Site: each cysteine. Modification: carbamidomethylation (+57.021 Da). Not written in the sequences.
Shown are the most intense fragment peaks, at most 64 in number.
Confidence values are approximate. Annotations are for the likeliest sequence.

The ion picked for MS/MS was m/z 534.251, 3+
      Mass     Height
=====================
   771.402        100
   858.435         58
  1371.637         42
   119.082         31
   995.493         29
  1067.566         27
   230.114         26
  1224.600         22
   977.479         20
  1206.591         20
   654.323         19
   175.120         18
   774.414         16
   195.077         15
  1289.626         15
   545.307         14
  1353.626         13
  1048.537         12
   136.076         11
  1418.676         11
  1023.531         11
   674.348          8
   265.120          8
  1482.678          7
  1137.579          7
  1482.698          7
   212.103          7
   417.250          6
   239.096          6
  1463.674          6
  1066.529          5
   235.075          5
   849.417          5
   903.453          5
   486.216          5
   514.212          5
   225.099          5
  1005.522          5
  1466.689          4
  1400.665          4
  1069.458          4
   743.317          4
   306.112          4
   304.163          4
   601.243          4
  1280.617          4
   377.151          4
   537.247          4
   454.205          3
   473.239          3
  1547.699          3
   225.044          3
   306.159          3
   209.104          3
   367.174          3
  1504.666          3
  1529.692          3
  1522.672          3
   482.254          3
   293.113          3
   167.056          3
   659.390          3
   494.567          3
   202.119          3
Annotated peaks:
175.12,y(1)
304.16,y(2)
417.25,y(3)
545.31,y(4)
674.35,y(5)
771.40,y(6)
858.44,y(7)
995.49,y(8)
1066.53,y(9)
1224.60,y(11)
1371.64,y(12)
230.11,b(2)
377.15,b(3)
743.32,b(7)
977.48,y(8)-H2O
1206.59,y(11)-H2O
1353.63,y(12)-H2O
1482.68,y(13)-NH3
212.10,b(2)-H2O
202.12,a(2)
209.10,internal AH
225.10,internal HS
235.08,internal M(+15.99)S
306.11,internal M(+15.99)SA
367.17,internal SAAH
Call: TQM(+15.99)SAAHSPEQIER (prob. 99%)
Modifications: oxidation on M3
Chemical formula: C64H105N21O25S
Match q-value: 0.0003
Residues the ladder does not order: T1-Q2, S4-A5

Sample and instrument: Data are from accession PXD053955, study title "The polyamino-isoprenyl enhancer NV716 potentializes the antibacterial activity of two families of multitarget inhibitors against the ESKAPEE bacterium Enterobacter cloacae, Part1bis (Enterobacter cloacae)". organism=Enterobacter cloacae. Recorded for this sample: strain: ATCC 23355; material: cell lysate; extract: streptavidin enrichment of click-labelled proteins. Enzyme used for proteolysis: trypsin. Note that the instrument was Q Exactive Plus. Peaks come from MaxQuant's processed lists, in which most multiply charged fragments are given as 1+.